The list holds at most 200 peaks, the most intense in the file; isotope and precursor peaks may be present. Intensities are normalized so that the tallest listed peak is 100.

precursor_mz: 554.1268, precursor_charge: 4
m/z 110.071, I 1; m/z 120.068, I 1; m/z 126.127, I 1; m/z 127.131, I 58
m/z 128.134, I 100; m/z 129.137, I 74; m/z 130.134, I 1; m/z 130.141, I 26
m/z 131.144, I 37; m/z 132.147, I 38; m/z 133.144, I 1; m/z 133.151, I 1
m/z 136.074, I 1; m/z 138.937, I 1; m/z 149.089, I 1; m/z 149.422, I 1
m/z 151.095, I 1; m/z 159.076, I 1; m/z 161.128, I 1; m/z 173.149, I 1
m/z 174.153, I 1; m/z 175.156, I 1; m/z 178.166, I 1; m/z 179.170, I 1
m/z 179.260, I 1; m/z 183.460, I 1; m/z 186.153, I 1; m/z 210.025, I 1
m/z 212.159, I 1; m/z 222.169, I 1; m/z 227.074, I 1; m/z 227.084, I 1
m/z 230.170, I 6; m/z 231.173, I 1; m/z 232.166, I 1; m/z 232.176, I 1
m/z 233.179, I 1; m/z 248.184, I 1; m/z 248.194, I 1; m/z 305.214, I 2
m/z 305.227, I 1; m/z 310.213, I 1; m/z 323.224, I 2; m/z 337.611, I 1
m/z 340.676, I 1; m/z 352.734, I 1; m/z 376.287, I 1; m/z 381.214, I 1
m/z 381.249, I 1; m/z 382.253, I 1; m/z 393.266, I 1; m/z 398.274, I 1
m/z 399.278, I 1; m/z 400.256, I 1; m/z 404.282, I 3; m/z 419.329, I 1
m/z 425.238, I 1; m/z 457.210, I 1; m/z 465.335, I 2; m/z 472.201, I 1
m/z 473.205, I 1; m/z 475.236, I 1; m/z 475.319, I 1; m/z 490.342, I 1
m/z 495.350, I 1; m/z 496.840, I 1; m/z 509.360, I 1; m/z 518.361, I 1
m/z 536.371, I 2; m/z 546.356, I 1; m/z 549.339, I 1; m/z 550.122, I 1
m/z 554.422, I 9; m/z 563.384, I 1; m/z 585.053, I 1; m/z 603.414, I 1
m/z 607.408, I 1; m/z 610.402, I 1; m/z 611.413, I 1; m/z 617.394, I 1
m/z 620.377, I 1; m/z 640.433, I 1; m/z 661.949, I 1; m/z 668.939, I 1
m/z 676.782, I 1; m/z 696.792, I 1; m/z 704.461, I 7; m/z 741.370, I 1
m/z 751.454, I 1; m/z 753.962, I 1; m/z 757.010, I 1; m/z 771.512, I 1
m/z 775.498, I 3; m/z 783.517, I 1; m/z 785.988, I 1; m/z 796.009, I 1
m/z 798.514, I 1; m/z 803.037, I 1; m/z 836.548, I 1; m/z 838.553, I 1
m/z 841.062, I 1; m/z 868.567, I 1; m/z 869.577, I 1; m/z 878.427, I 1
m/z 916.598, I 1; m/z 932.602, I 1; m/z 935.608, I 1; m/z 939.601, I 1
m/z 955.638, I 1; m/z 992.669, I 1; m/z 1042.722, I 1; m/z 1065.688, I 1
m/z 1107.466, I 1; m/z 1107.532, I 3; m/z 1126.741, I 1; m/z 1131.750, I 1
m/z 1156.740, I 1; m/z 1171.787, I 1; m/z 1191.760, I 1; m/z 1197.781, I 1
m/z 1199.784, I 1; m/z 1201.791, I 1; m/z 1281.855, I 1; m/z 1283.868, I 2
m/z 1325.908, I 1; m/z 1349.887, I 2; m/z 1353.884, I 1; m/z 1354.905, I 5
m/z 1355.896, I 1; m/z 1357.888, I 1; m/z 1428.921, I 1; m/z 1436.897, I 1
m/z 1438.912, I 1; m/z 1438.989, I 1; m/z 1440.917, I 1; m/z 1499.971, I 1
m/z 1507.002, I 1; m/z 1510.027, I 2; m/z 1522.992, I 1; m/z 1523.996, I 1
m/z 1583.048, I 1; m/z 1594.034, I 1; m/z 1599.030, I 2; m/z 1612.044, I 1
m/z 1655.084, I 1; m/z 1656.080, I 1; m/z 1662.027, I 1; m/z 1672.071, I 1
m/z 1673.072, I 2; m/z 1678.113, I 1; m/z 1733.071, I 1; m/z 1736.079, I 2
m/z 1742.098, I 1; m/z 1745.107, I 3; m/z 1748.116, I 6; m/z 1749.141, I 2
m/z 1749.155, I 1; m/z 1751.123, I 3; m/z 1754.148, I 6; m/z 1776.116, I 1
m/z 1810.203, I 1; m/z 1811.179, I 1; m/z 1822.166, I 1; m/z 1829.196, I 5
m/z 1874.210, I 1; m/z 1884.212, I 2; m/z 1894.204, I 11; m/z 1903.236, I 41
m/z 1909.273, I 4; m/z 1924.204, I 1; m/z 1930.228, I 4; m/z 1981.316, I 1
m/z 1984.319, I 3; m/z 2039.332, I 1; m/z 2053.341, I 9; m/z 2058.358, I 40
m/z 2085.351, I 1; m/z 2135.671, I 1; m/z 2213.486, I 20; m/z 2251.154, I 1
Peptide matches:
1. [+304.2071]-VAAK[+304.2071]PALK[+304.2071]AK[+304.2071]: good, 85%
2. [+304.2071]-VAGK[+304.2071]PVVK[+304.2071]AK[+304.2071]: speculative, 5%
Modifications: a TMTpro tag on the N-terminus, a TMTpro tag on K4, a TMTpro tag on K8 and a TMTpro tag on K10
Formula: C78[13C]28H185N17[15N]8O23
Bonds covered: 3 of 9
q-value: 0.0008
Order not fixed by the main ion series: K4-K10
Annotation, assuming the first:
126.13 → reporter
127.13 → reporter
128.13 → reporter
129.14 → reporter
130.13 → reporter
130.14 → reporter
131.14 → reporter
132.15 → reporter
133.14 → reporter
133.15 → reporter
305.21 → whole tag
376.29 → a1
404.28 → b1
475.32 → b2
518.36 → a3
546.36 → b3
1810.20 → y9
2213.49 → precursor

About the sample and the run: The protease here was trypsin. Acquired on Orbitrap Exploris 480. The peak lists were processed by MaxQuant, which moves fragments of known charge to their 1+ m/z.